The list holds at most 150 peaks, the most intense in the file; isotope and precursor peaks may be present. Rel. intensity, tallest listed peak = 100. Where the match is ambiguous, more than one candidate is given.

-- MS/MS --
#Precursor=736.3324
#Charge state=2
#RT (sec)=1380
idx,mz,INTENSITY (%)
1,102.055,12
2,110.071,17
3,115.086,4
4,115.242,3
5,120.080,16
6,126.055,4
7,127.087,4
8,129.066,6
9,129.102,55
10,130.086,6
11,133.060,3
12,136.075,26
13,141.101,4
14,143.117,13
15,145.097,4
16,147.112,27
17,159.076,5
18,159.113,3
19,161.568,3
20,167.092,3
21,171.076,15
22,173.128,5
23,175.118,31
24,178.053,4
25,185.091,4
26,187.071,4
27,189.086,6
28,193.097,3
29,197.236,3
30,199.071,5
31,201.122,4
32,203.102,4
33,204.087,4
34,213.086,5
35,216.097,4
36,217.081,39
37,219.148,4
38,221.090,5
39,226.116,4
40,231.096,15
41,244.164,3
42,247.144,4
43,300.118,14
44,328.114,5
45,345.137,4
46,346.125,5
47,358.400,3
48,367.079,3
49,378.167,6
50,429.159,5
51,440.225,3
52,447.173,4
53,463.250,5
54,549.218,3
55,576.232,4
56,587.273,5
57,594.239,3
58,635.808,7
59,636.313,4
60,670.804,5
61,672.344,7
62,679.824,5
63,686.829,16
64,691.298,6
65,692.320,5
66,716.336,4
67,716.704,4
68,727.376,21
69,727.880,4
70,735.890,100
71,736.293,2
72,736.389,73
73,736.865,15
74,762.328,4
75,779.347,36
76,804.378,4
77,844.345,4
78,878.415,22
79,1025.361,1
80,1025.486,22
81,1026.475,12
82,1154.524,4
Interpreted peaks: 147.112 [y1], 463.250 [y4], 692.320 [y6], 779.347 [y7], 878.415 [y8], 1025.486 [y9], 1154.524 [y10], 217.081 [b2], 447.173 [b4], 594.239 [b5], 129.102 [y1-H2O], 130.086 [y1-NH3], 199.071 [b2-H2O], 300.118 [b3-H2O], 429.159 [b4-H2O], 576.232 [b5-H2O], 762.328 [b7-H2O], 189.086 [a2], 328.114 [int. DTE-H2O], 346.125 [int. DTE], 378.167 [int. TEF], 102.055 [imm(E)], 120.080 [imm(F)]
Peptide: TDTEFVSNDTNTK (prob. 99%)
Modified residues: none
Precursor error: +1.9 ppm
From protein: FAD dependent oxidoreductase domain-containing protein (PTTT1_LOCUS19181, A0A8J9SUK9)
Protein positions: 27-39
Neutral mass: 1470.650 Da
Order not shown by the fragments: T1-D2, N8-D9, T10-T12

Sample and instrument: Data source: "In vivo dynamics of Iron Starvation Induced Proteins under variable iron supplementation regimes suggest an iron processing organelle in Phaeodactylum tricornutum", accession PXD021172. Material from Phaeodactylum tricornutum was analysed. Digest: trypsin. The instrument in this experiment was Q Exactive Plus.